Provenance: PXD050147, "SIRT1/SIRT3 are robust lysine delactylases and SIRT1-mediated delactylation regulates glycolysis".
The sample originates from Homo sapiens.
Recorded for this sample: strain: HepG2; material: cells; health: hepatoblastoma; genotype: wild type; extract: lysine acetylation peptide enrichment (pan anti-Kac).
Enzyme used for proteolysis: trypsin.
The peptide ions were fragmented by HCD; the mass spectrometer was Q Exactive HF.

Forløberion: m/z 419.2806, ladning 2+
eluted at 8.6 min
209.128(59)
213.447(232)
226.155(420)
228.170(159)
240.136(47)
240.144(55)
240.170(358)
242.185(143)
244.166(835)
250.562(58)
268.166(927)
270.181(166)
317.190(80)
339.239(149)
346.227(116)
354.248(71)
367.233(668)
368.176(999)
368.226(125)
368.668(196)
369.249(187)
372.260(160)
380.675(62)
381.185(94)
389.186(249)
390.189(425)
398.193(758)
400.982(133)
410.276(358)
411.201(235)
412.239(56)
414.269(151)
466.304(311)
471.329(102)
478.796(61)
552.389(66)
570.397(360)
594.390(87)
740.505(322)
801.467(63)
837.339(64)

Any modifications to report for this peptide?
Yes, this peptide has acetylation on K2.

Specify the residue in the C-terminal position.
That is lysine (K).

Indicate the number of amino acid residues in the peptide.
Its length is 7 residues.

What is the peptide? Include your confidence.
PK[Acetyl]VVKPK (confident)

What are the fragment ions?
[(226.155, "y2-H2O"), (228.170, "internal-VK"), (240.170, "a2"), (242.185, "internal-K[Acetyl]V-CO"), (244.166, "y2"), (268.166, "b2"), (270.181, "internal-K[Acetyl]V"), (339.239, "a3"), (346.227, "b6++"), (354.248, "y3-H2O"), (367.233, "b3"), (369.249, "internal-K[Acetyl]VV"), (372.260, "y3"), (410.276, "prec-H2O++"), (466.304, "b4"), (471.329, "y4"), (570.397, "y5"), (740.505, "y6")]

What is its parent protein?
Histone H1.2 (H1-2, P16403), residues 200 to 206.

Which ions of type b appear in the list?
b2, b3, b4 and b6.

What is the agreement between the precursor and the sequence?
By calculation the m/z is 419.2815, which means an error of -2.1 ppm.